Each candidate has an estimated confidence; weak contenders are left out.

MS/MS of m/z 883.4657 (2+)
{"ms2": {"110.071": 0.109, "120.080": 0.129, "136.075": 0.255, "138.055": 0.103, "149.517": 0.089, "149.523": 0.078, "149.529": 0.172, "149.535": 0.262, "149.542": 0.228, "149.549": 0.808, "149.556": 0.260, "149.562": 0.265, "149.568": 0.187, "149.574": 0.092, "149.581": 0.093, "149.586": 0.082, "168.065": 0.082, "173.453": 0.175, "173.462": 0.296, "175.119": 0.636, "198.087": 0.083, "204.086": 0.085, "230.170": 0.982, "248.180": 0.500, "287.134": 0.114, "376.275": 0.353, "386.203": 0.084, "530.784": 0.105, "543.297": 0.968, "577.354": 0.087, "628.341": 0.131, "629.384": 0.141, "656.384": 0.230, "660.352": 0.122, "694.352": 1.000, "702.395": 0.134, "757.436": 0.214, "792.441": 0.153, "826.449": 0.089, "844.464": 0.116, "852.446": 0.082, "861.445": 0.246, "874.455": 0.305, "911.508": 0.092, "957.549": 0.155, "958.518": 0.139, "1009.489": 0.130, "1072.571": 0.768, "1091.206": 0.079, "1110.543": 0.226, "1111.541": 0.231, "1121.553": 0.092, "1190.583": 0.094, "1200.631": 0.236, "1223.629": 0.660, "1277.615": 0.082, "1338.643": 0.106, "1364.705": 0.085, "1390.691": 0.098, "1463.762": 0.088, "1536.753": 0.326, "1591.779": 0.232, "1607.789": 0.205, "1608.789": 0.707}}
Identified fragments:
175.119: y1 +R
694.352: y5
1009.489: y8 +SLD
1110.543: y9 +T
1223.629: y10 +I
1338.643: y11 +D
543.297: b3 +(tmt)-PTD
656.384: b4 +I
757.436: b5 +T
844.464: b6 +S
957.549: b7 +L
1072.571: b8 +D
1200.631: b9 +Q
287.134: y2-NH3
386.203: y3-NH3
826.449: b6-H2O
874.455: precursor-H2O^2+
136.075: imm(Y)
230.170: tag ion
1111.541: y9 iso1
Proposed sequence: (tmt)-PTDITSLDQYVER
Probability correct: 99%
Elemental formula: C74[13C]4H125N18[15N]O27
Calculated monoisotopic mass: 1764.9097 Da
Error: +4.1 ppm
Matched intensity: 48%
Cleavages seen: 9 of 12
Source protein: Endoplasmin (HSP90B1, P14625)
Location: 518-530
Cleavage: one end was not made by the enzyme

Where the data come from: Derived from Homo sapiens. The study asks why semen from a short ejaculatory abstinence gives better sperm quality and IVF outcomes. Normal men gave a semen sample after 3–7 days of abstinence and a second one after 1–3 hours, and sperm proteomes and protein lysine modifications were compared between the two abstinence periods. Sample details: material: sperm from semen; clinical group: normal. The enzyme used for digestion was trypsin. Precursors were fragmented using HCD; instrument: Orbitrap Fusion.